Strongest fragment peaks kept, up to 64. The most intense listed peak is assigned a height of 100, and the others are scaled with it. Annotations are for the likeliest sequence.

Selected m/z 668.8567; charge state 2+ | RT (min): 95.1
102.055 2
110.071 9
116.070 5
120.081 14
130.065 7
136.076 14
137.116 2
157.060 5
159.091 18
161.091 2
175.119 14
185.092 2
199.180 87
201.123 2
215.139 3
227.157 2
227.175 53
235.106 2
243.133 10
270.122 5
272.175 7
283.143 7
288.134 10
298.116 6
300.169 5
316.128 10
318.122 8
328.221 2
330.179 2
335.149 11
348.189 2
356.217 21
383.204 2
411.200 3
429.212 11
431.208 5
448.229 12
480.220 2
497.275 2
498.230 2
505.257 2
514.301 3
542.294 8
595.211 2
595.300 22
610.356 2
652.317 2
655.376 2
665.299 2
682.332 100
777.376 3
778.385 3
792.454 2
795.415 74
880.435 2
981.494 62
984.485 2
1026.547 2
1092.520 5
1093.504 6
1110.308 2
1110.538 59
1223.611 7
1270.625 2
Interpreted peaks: 682.332 (y(5)), 199.180 (a(2)), 795.415 (y(6)), 981.494 (y(7)), 1110.538 (y(8)), 227.175 (b(2)), 595.300 (y(4)), 356.217 (b(3)), 159.091 (immonium W), 120.081 (immonium F), 175.119 (y(1)), 448.229 (y(3)), 429.212 (int(LEW)), 335.149 (y(2)), 288.134 (int(EW-28)), 243.133 (int(LE)), 316.128 (int(EW)), 318.122 (y(2)-17), 542.294 (b(4)), 272.175 (int(WL-28)), 1223.611 (y(9)), 298.116 (int(EW-18)), 1093.504 (y(8)-17), 431.208 (y(3)-17), 300.169 (int(WL)), 1092.520 (y(8)-18), 514.301 (a(4)), 215.139 (int(LE-28)), 411.200 (int(LEW-18)), 778.385 (y(6)-17), 201.123 (int(LS)), 665.299 (y(5)-17), 330.179 (int(LSF-18)), 348.189 (int(LSF)), 655.376 (b(5)), 235.106 (int(SF)), 102.055 (immonium E), 328.221 (a(3))
Call: LLEWLSFLC[Carbamidomethyl]R
Assignment confidence: 0.99
Other candidates: none
Mods: carbamidomethylation on C9
Molecular formula: C63H97N15O15S
Calculated monoisotopic mass: 1335.7009 Da
Share of listed intensity explained: 88%
Protein's organism: Homo sapiens
Order not shown by the fragments: none

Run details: Sample organism: Homo sapiens. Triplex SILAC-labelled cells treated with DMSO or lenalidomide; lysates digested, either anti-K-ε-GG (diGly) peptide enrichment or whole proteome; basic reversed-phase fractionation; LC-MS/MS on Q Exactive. Sample details: extract: diGly (K-epsilon-GG) ubiquitin remnant enrichment; method: triplex SILAC (light/medium/heavy), basic reversed-phase fractionation, Q Exactive; silac mix: light lenalidomide 1 uM, medium lenalidomide 0.1 uM, heavy DMSO; fraction: 8. MS/MS fragmentation: HCD.